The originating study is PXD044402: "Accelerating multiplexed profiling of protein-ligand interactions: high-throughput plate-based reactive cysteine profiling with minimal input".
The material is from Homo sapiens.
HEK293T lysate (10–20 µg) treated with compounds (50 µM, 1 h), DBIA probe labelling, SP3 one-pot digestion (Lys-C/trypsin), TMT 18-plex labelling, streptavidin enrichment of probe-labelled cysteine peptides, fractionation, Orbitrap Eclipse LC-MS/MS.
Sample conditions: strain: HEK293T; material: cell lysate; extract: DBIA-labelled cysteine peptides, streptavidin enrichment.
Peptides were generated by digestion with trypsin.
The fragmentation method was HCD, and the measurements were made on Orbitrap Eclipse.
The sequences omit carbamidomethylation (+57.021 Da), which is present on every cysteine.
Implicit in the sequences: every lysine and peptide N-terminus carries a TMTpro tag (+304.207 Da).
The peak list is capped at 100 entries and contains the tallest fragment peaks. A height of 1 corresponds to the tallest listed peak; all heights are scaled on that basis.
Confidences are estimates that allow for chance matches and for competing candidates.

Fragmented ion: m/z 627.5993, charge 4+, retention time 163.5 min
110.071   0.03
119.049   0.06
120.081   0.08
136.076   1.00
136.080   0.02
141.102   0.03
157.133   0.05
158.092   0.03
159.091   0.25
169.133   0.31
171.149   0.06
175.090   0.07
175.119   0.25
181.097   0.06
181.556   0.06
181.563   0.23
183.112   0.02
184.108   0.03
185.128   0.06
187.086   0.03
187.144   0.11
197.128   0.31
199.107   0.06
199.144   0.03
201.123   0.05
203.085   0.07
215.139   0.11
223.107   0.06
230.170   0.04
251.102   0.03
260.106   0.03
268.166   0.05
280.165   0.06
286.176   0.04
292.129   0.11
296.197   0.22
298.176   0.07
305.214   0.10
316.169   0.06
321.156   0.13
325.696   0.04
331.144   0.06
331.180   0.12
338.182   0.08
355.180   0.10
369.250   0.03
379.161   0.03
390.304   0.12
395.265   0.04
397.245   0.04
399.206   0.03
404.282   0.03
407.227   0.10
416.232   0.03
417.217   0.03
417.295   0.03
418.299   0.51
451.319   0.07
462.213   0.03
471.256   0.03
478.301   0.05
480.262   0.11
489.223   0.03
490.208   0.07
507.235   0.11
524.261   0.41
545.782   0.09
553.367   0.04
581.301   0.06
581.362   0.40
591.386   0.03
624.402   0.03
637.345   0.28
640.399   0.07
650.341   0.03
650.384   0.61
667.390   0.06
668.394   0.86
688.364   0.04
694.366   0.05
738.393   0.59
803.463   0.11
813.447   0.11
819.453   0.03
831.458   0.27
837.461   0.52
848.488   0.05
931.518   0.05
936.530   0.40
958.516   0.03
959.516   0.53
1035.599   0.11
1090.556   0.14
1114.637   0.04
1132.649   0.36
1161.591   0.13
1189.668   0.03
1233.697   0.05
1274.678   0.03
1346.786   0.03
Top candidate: IYSYQMALTPVVVTLWYR
Estimated confidence: 99%
PTMs: only the fixed ones | Precursor mass error: +2.5 ppm | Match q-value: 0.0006 | Species: Homo sapiens | Observed mass: 2506.368 Da | Order not fixed by the main ion series: none
Explained peaks:
136.076,Y immonium
157.133,AL-CO internal
158.092,y1-NH3
159.091,W immonium
169.133,PV-CO internal
171.149,VV-CO internal
175.090,MA-CO internal
175.119,y1
181.097,TP-H2O internal
183.112,VT-H2O internal
185.128,AL internal
187.144,LT-CO internal
197.128,PV internal
199.107,TP internal
199.144,VV internal
201.123,VT internal
203.085,MA internal
215.139,LT internal
223.107,YS-CO internal
251.102,YS internal
260.106,QM internal
268.166,ALT-H2O internal
280.165,TPV-H2O internal
286.176,ALT internal
292.129,YQ internal
296.197,PVV internal
298.176,TPV internal
305.214,tag ion
316.169,MAL internal
321.156,y2-NH3
331.144,QMA internal
338.182,y2
379.161,SYQ internal
390.304,a1
395.265,PVVV internal
397.245,TPVV internal
417.217,MALT internal
418.299,b1
507.235,y3-NH3
524.261,y3
553.367,a2
581.362,b2
637.345,y4
640.399,a3
650.384,b3-H2O
668.394,b3
738.393,y5
803.463,a4
813.447,b4-H2O
819.453,y6-H2O
831.458,b4
837.461,y6
931.518,a5
936.530,y7
959.516,b5
1035.599,y8
1090.556,b6
1114.637,y9-H2O
1132.649,y9
1161.591,b7
1233.697,y10
1274.678,b8
1346.786,y11